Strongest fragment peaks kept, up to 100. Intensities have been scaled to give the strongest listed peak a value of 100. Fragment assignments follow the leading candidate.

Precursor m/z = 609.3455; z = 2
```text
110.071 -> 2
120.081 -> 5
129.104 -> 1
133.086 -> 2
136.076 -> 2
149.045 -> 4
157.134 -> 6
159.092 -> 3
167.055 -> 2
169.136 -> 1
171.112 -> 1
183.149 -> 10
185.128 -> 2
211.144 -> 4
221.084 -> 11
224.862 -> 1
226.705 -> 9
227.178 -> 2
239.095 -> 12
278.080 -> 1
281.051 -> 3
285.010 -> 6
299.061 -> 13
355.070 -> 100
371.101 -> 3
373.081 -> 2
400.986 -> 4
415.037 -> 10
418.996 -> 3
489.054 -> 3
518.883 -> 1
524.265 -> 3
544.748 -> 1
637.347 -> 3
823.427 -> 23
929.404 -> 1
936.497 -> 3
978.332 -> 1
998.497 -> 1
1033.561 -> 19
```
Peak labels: [(524.27, "y3"), (637.35, "y4"), (823.43, "y5"), (1033.56, "y7"), (185.13, "b2"), (157.13, "a2"), (136.08, "Y immonium"), (159.09, "W immonium")]
Putative peptide: AIPIWLYWR
Assignment confidence: 99%
Modifications: none | Calculated mass: 1216.6757 Da | Mass error: +0.6 ppm | Explained intensity: 21% | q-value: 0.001 | From protein: Translocon-associated protein subunit gamma (SSR3, Q9UNL2) | Observed mass: 1216.676 Da | Termini: one end was not made by the enzyme

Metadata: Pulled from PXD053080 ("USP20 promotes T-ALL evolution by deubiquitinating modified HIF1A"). The analysed material came from Homo sapiens. Experimental condition: material: cell lysate immunoprecipitate; genotype: USP20-Flag overexpression; treatment: control IgG pull-down. Proteolytic enzyme: trypsin. Spectrometer: Orbitrap Exploris 480. Fragment m/z values are singly charged equivalents where a charge could be assigned, and as recorded otherwise.